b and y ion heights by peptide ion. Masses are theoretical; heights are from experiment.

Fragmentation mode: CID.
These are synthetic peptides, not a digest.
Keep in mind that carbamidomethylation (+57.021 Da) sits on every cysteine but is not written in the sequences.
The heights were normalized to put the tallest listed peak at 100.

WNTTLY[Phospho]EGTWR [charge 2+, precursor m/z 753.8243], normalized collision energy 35
301.1295	23	b2
324.6586	2	y5 2+
361.1983	11	y2
402.1772	13	b3
446.1735	3	y6 2+
462.2459	9	y3
503.2249	12	b4
519.2674	25	y4
553.2393	14	y8 2+
603.7632	13	y9 2+
616.3090	25	b5
648.3100	37	y5
660.7847	24	y10 2+
859.3386	8	b6
891.3397	100	y6
988.3812	11	b7
1004.4237	56	y7
1045.4027	27	b8
1105.4714	61	y8
1146.4503	4	b9
1206.5190	68	y9
1320.5620	3	y10
1332.5297	9	b10

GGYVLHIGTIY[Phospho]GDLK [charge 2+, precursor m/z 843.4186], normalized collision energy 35
260.1969	11	y2
278.1135	9	b3
375.2238	2	y3
377.1819	11	b4
399.2189	2	b8 2+
432.2453	4	y4
445.2070	7	y7 2+
473.7177	2	y8 2+
490.2660	9	b5
506.2847	3	b10 2+
530.2598	8	y9 2+
598.7892	15	y10 2+
627.3250	41	b6
655.3312	21	y11 2+
656.3103	6	b12 2+
675.2750	24	y5
704.8654	22	y12 2+
713.8238	15	b13 2+
740.4090	100	b7
770.3658	20	b14 2+
786.3971	31	y13 2+
788.3590	17	y6
797.4304	26	b8
814.9078	77	y14 2+
889.4067	20	y7
898.4781	11	b9
946.4282	90	y8
1011.5622	18	b10
1059.5122	51	y9
1196.5712	49	y10
1254.5918	7	b11
1309.6552	13	y11
1311.6133	4	b12
1408.7236	16	y12
1426.6403	63	b13
1539.7244	17	b14

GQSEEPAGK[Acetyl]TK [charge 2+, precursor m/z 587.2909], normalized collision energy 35
186.0873	10	b2
248.1605	12	y2
273.1194	4	b3
322.1923	1	y6 2+
402.1619	6	b4
418.2660	3	y3
475.2875	9	y4
494.7509	19	y9 2+
514.2382	7	b10 2+
531.2045	25	b5
546.3246	3	y5
558.7802	2	y10 2+
643.3774	100	y6
699.2944	5	b7
756.3159	2	b8
772.4199	32	y7
901.4625	22	y8
926.4214	19	b9
988.4946	57	y9
1027.4691	5	b10

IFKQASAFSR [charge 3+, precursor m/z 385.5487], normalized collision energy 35
175.1190	3	y1
205.1133	4	y3 2+
240.6319	3	y4 2+
261.1598	10	b2
262.1510	9	y2
284.1479	3	y5 2+
294.6788	3	b5 2+
338.1949	8	b6 2+
373.7134	8	b7 2+
409.2194	25	y3
447.7432	57	y8 2+
480.2565	18	y4
521.2775	100	y9 2+
567.2885	5	y5
588.3504	2	b5
638.3256	1	y6
675.3824	2	b6
746.4196	2	b7
766.3842	4	y7

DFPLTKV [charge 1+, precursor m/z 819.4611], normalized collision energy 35
246.1812	3	y2
263.1026	2	b2
347.2289	11	y3
360.1554	8	b3
460.3130	2	y4
473.2395	8	b4
557.3657	87	y5
574.2871	33	b5
702.3821	8	b6
704.4341	100	y6

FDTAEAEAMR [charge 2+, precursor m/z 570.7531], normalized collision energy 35
175.1190	6	y1
263.1026	32	b2
289.1418	2	y5 2+
306.1594	15	y2
353.6631	2	y6 2+
364.1503	23	b3
377.1966	35	y3
389.1816	7	y7 2+
435.1874	13	b4
439.7055	26	y8 2+
497.2189	2	y9 2+
506.2391	46	y4
564.2300	6	b5
577.2762	59	y5
635.2672	18	b6
706.3188	100	y6
764.3098	15	b7
777.3560	43	y7
835.3469	10	b8
878.4036	78	y8
966.3873	11	b9
993.4306	7	y9

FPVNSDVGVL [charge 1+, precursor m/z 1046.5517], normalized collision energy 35
344.1969	3	b3
458.2398	10	b4
545.2719	10	b5
660.2988	39	b6
703.3621	4	y7
759.3672	37	b7
802.4305	2	y8
816.3887	18	b8
899.4833	6	y9
915.4570	100	b9

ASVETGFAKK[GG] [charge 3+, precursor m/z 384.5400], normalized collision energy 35
131.0815	6	y1 2+
159.0764	16	b2
195.1290	1	y2 2+
230.6475	2	y3 2+
258.1448	3	b3
261.1557	4	y1
304.1818	3	y4 2+
332.6925	7	y5 2+
389.2507	2	y2
446.2322	1	b9 2+
447.7376	29	y7 2+
460.2878	7	y3
488.2351	18	b5
497.2718	100	y8 2+
540.7878	16	y9 2+
607.3562	3	y4
664.3777	3	y5
765.4254	6	y6